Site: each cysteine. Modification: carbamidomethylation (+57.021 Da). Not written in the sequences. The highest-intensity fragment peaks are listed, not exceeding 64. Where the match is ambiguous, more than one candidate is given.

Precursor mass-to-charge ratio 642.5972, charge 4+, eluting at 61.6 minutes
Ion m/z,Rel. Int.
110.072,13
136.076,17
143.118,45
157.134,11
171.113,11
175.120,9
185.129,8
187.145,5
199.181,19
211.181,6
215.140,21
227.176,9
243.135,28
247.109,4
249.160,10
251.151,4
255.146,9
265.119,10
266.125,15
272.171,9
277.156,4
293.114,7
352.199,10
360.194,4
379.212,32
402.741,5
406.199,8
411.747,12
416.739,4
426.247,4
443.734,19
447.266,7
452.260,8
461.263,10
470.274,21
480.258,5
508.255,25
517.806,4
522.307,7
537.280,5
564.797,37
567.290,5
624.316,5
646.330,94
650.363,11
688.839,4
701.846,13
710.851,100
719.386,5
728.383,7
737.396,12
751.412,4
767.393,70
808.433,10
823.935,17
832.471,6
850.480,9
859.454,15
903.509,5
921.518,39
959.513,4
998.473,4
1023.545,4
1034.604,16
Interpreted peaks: immonium H 110.072; immonium Y 136.076; a_2 143.118; LA-CO internal 157.134; b_2 171.113; y_1 175.120; LA internal 185.129; IT-CO internal 187.145; II-CO internal 199.181; IT internal 215.140; II internal 227.176; IE internal 243.135; YL-CO internal 249.160; IH internal 251.151; y_2-NH3 255.146; EY-CO internal 265.119; HQ internal 266.125; y_2 272.171; YL internal 277.156; EY internal 293.114; TIH internal 352.199; b_7-H2O++ 360.194; y_6++ 379.212; IEY internal 406.199; b_8-H2O++ 416.739; y_7++ 443.734; y_4-H2O 452.260; b_9++ 461.263; y_4 470.274; TIHQ internal 480.258; y_8++ 508.255; b_10++ 517.806; b_5 522.307; y_9++ 564.797; y_10++ 646.330; b_6 650.363; y_11-H2O++ 701.846; y_11++ 710.851; b_7-H2O 719.386; y_18+++ 728.383; b_7 737.396; y_12++ 767.393; y_13++ 823.935; b_8-H2O 832.471; b_8 850.480; y_14++ 859.454; b_9-H2O 903.509; b_9 921.518; y_16++ 959.513; y_8-NH3 998.473; y_17++ 1023.545; b_10 1034.604
Rank 1: GITIHQSLAIIEYLEEMRPTPR (firm, 99%)
Formula: C114H187N31O34S; Monoisotopic mass: 2566.3577 Da; Error: +0.8 ppm; Organism: Homo sapiens; Measured neutral mass: 2566.360 Da

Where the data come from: Sample source (organism): Homo sapiens. The fragmentation method was HCD.